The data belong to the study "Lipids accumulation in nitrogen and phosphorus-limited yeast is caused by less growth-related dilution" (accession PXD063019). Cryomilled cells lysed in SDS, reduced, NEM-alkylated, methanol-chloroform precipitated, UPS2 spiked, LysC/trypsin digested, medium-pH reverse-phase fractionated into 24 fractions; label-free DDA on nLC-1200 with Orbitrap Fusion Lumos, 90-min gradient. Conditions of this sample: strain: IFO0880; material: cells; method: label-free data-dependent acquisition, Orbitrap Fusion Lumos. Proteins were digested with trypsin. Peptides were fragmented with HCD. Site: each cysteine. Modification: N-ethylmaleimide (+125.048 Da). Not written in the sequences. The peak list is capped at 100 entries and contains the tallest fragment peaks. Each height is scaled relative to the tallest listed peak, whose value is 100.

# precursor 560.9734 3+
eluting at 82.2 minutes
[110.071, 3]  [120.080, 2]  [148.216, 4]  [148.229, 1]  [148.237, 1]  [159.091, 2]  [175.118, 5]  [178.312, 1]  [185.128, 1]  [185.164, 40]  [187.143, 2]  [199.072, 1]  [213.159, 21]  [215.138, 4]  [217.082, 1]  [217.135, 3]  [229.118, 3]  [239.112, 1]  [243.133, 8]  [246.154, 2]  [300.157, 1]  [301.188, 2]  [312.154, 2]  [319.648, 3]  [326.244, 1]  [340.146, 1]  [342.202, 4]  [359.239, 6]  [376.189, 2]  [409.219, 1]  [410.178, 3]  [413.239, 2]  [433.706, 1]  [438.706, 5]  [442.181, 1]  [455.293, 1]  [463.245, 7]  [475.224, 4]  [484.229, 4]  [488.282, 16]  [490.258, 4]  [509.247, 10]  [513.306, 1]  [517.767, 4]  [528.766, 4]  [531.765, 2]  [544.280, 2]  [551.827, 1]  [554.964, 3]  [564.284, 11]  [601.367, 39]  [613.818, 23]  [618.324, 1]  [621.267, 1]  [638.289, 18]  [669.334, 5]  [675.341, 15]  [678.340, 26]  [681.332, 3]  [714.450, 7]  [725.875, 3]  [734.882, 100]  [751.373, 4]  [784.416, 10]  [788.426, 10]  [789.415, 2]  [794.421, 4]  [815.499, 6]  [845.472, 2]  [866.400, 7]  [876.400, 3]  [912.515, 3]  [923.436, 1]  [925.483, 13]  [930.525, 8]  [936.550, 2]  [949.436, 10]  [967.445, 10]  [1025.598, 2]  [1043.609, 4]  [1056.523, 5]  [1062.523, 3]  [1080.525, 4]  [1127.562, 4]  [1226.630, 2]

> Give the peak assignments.
175.118 y1 | 618.324 y5 | 675.341 y6 | 788.426 y7 | 925.483 y8 | 463.245 y8^2 | 1056.523 y9 | 528.766 y9^2 | 1127.562 y10 | 564.284 y10^2 | 1226.630 y11 | 613.818 y11^2 | 678.340 y12^2 | 734.882 y13^2 | 490.258 y13^3 | 784.416 y14^2 | 213.159 b2 | 326.244 b3 | 669.334 y12-H2O^2 | 725.875 y13-H2O^2 | 185.164 a2 | 215.138 internal-LE-CO | 229.118 internal-EV | 243.133 internal-LE | 300.157 internal-EVA | 340.146 internal-AMH | 342.202 internal-VLE | 413.239 internal-LEVA | 110.071 immonium H

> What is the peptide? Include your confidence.
LVLEVAMHLGENTVR, 99%